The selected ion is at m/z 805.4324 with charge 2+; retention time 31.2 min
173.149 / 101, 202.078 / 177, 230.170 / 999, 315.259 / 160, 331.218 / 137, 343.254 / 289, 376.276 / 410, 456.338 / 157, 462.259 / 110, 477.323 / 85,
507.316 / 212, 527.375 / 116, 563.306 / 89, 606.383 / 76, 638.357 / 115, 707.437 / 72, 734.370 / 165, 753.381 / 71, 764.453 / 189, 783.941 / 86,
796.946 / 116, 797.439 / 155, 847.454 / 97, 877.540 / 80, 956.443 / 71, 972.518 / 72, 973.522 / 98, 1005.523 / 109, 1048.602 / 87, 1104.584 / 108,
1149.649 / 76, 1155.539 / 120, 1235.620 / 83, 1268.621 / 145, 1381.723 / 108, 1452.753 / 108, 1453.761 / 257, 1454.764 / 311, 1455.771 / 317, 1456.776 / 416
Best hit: (+229.16)-IIAQSDDMMK(+229.16)
Probability: 0.90
Mods: a TMT 6/10/11-plex tag on the N-terminus and a TMT 6/10/11-plex tag on K10 | Share of listed intensity explained: 39% | Bonds covered: 7 of 9 | Source protein: Glycosyltransferase (EU348_15770, A0A411DQD9) | Observed mass: 1608.850 Da | Stretches of unproven order: Q4-D6
Fragment annotation:
173.149 / 101 (unassigned), 202.078 / 177 (unassigned), 230.170 / 999 (tag ion), 315.259 / 160 (a1), 331.218 / 137 (unassigned), 343.254 / 289 (b1), 376.276 / 410 (y1), 456.338 / 157 (b2), 462.259 / 110 (unassigned), 477.323 / 85 (unassigned),
507.316 / 212 (y2), 527.375 / 116 (b3), 563.306 / 89 (unassigned), 606.383 / 76 (unassigned), 638.357 / 115 (y3), 707.437 / 72 (unassigned), 734.370 / 165 (unassigned), 753.381 / 71 (y4), 764.453 / 189 (unassigned), 783.941 / 86 (unassigned),
796.946 / 116 (unassigned), 797.439 / 155 (unassigned), 847.454 / 97 (unassigned), 877.540 / 80 (unassigned), 956.443 / 71 (unassigned), 972.518 / 72 (b7), 973.522 / 98 (unassigned), 1005.523 / 109 (unassigned), 1048.602 / 87 (unassigned), 1104.584 / 108 (unassigned),
1149.649 / 76 (unassigned), 1155.539 / 120 (unassigned), 1235.620 / 83 (unassigned), 1268.621 / 145 (unassigned), 1381.723 / 108 (unassigned), 1452.753 / 108 (unassigned), 1453.761 / 257 (unassigned), 1454.764 / 311 (unassigned), 1455.771 / 317 (unassigned), 1456.776 / 416 (unassigned)

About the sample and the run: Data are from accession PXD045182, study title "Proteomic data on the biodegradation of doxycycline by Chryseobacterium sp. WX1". The sample is from Chryseobacterium sp. P567. Sample conditions: strain: WX1; material: cells; time: 24 h; medium: doxycycline degradation medium. Proteolysis was carried out with trypsin. Instrument: Orbitrap Exploris 480, HCD.